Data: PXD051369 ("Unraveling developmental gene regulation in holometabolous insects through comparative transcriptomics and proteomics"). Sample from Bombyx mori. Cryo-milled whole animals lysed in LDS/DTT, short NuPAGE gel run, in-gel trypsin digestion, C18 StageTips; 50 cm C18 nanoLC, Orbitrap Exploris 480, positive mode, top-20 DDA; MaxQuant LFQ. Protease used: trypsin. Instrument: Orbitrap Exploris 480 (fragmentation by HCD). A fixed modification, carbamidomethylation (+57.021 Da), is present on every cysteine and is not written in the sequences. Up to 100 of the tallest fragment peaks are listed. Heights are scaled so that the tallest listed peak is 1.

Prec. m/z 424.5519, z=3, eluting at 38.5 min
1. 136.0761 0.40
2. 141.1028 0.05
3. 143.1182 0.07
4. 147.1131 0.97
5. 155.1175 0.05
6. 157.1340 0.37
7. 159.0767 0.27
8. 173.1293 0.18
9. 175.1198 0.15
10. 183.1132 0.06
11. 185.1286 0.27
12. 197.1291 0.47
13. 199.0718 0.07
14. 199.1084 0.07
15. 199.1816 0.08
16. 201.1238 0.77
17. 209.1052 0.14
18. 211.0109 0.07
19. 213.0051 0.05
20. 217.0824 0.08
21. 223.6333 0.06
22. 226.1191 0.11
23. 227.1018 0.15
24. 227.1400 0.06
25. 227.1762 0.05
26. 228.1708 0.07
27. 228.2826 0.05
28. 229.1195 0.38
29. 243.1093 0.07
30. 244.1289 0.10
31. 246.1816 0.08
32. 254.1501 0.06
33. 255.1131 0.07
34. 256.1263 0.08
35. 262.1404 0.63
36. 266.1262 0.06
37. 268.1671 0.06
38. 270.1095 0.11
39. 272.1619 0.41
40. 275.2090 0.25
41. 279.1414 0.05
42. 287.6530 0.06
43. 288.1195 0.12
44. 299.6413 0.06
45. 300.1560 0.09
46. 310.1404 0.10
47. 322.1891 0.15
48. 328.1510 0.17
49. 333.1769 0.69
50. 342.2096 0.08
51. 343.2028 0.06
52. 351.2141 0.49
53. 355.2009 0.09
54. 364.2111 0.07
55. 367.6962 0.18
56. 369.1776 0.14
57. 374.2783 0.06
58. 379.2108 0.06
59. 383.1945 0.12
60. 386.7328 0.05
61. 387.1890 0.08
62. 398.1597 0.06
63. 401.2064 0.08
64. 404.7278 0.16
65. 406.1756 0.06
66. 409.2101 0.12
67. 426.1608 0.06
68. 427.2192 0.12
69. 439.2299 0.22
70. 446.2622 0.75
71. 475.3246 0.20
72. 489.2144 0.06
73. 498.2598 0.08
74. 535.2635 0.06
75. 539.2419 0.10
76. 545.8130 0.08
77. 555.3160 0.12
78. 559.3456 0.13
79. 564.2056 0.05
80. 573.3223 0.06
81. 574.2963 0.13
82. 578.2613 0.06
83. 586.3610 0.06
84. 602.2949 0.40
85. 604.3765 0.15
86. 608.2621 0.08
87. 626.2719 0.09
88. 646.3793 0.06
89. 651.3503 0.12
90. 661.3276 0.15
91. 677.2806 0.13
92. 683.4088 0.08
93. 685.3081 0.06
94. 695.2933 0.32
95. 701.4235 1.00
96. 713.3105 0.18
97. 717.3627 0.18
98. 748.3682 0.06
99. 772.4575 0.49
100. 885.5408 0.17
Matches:
- IAHGCSSILADK | 99%
Mods: only the fixed ones; Formula: C53H90N16O18S; Mass error: -0.1 ppm; Matched intensity: 34%; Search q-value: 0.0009; Cleavage: one end was not made by the enzyme
Peaks accounted for:
147.1131	y1
262.1404	y2
333.1769	y3
446.2622	y4
223.6333	y4++
559.3456	y5
646.3793	y6
185.1286	b2
322.1891	b3
379.2108	b4
539.2419	b5
626.2719	b6
713.3105	b7
244.1289	y2-H2O
535.2635	y10-H2O++
608.2621	b6-H2O
695.2933	b7-H2O
157.1340	a2
351.2141	a4
685.3081	a7
266.1262	int. AHG
300.1560	int. LAD